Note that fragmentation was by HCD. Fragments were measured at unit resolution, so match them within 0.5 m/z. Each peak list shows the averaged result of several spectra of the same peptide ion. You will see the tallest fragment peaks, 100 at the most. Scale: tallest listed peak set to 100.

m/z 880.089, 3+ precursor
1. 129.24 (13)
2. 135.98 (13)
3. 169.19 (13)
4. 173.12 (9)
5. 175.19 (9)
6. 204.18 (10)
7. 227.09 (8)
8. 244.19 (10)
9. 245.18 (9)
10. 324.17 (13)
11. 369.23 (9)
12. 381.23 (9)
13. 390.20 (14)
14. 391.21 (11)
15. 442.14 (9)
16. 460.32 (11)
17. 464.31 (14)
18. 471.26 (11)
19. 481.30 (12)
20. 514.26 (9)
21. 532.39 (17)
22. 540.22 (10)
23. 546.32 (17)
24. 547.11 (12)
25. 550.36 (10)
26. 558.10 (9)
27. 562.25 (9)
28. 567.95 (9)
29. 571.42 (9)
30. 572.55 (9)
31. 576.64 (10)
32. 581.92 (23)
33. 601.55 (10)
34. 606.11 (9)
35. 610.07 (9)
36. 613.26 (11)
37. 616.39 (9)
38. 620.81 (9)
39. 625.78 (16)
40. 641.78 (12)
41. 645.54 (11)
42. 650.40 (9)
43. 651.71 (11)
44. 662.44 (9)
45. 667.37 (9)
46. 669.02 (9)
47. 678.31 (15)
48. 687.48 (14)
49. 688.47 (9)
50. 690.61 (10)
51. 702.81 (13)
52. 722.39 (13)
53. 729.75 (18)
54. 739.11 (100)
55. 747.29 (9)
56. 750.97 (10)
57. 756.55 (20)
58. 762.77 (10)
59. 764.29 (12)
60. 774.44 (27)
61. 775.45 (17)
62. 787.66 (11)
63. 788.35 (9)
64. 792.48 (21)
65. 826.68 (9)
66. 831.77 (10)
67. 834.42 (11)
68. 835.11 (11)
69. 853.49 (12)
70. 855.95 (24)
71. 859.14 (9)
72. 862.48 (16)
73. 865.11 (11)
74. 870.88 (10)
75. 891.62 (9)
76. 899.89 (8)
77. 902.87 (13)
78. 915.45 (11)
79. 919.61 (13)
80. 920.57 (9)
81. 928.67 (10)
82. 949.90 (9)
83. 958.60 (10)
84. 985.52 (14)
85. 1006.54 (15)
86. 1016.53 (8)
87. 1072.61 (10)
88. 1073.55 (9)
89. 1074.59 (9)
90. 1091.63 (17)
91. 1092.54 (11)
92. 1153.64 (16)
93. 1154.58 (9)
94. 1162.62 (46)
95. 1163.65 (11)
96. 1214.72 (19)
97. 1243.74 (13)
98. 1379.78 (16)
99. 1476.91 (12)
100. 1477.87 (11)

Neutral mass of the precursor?
2637.245 Da, which is the difference m/z − 1.00728 multiplied by 3.

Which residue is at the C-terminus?
K, lysine.

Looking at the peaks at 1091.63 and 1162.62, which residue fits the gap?
For a gap of 70.99, the match is alanine (A), with residue mass 71.04.

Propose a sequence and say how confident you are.
ADLLHHSPGYAPPEFSGSENAAATAK 0.99

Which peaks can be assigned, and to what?
739.11,y15++
1162.62,b11
774.44,b7 or y16++
855.95,y17++
581.92,b11++
546.32,b10++
532.39,y6
775.45,y8
1091.63,b10
1379.78,y14
862.48,y9
1153.64,y12
1006.54,y11
390.20,y4
687.48,b6
135.98,imm Y
919.61,y10
853.49,b8-H2O
641.78,y13++
1163.65,b11 iso1
460.32,y10++
1092.54,b10 iso1
550.36,b5
690.61,y14++
1154.58,y12 iso1
920.57,y10 iso1

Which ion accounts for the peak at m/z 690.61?
Identity of m/z 690.61: y14++ - the last 14 residues (PEFSGSENAAATAK), charge 2+.

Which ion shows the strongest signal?
The peak at m/z 739.11 is assigned to y15++, which represents the last 15 residues (PPEFSGSENAAATAK), charge 2+.